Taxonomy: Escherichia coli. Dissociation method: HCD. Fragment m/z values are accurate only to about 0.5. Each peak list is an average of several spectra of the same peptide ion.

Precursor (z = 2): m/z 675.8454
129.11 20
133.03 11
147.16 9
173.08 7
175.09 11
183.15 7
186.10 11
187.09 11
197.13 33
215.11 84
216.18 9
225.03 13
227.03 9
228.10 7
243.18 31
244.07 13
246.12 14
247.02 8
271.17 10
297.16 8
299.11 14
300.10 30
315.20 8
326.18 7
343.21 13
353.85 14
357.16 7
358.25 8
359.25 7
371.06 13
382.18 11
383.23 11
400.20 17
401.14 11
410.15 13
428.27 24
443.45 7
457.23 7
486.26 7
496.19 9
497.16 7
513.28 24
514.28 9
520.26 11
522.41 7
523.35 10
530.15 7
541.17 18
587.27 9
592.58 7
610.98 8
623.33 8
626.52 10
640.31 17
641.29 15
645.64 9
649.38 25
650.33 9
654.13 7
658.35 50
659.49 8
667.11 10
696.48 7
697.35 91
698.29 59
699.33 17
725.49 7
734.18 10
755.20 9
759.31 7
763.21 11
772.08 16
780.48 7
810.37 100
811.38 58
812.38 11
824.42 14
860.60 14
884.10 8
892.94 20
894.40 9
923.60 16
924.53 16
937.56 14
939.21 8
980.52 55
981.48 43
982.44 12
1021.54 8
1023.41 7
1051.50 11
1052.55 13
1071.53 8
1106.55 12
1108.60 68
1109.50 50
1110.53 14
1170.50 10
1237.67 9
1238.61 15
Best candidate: IEGAGILGGMNYR [99%]
Modifications: none
Theoretical neutral mass: 1349.6762 Da
Bonds covered: 9 of 12
Stretches of unproven order: G9-Y12
Fragment annotation: 175.09 y1; 640.31 y5; 697.35 y6; 810.37 y7; 923.60 y8; 980.52 y9; 1051.50 y10; 1108.60 y11; 1237.67 y12; 243.18 b2; 300.10 b3; 428.27 b5; 623.33 y5-NH3; 410.15 b5-H2O; 523.35 b6-H2O; 215.11 a2; 343.21 a4; 400.20 a5; 513.28 a6; 667.11 precursor-H2O++; 811.38 y7 isotope; 981.48 y9 isotope; 1109.50 y11 isotope